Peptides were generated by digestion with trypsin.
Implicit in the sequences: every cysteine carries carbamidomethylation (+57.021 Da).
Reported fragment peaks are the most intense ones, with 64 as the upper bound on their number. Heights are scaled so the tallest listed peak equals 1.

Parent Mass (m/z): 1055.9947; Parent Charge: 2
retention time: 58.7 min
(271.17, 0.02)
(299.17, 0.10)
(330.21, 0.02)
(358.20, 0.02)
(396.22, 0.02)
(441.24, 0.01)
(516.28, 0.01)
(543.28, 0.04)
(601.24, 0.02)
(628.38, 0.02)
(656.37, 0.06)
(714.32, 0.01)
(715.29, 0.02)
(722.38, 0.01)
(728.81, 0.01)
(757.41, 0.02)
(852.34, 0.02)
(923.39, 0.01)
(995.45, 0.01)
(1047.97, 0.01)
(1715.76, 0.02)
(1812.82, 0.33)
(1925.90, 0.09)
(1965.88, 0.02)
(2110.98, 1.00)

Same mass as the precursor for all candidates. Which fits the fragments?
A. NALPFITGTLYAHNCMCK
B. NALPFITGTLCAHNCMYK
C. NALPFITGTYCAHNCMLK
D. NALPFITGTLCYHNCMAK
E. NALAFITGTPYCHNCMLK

B, i.e. NALPFITGTLCAHNCMYK.

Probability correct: 99%
Fragment matches: 271.17 a3 | 299.17 b3 | 396.22 b4 | 543.28 b5 | 601.24 y4 | 656.37 b6 | 715.29 y5 | 757.41 b7 | 852.34 y6 | 923.39 y7 | 1715.76 y14 | 1812.82 y15 | 1925.90 y16